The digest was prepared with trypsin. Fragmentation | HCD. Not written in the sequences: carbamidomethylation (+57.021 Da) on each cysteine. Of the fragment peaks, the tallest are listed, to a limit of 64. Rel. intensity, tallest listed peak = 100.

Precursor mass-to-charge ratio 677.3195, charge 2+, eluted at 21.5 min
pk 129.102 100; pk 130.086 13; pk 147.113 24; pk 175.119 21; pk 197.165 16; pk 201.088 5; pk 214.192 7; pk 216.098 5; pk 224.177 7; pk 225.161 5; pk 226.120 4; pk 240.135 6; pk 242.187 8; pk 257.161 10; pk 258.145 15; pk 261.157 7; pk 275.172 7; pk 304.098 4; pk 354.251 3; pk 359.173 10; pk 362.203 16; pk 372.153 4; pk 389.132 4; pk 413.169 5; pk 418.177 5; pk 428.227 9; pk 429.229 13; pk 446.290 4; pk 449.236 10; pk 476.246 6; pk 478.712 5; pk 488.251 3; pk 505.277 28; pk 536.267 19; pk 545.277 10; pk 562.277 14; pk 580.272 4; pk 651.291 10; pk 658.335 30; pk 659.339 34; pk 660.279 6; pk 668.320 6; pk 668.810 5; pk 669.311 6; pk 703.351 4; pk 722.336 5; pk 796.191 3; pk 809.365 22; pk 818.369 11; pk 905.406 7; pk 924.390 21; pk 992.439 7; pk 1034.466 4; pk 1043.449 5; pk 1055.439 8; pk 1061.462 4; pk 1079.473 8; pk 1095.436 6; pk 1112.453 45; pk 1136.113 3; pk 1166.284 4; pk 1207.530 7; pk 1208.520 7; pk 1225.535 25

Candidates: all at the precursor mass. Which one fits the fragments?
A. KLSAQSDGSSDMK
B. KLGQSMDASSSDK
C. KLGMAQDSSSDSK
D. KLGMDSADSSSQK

It is D, KLGMDSADSSSQK. Matched fragment ions of the b and y series: 5 for A, 6 for B, 7 for C and 20 for D.

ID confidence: 99%
Annotated peaks:
ion	m/z
y1-H2O	129.102
y1-NH3	130.086
y1	147.113
a2	214.192
internal SQ	216.098
b2-H2O	224.177
b2-NH3	225.161
b2	242.187
y2-H2O	257.161
y2-NH3	258.145
y2	275.172
internal GMD	304.098
y3	362.203
internal DSAD	389.132
y4	449.236
y5	536.267
b5	545.277
y6	651.291
precursor-H2O 2+	668.320
precursor-NH3 2+	668.810
precursor-NH3 2+ iso1	669.311
b7	703.351
y7	722.336
y8	809.365
b8	818.369
b9	905.406
y9	924.390
b10	992.439
y10	1055.439
b11-H2O	1061.462
b11	1079.473
y11-NH3	1095.436
y11	1112.453
b12	1207.530
y12-NH3	1208.520
y12	1225.535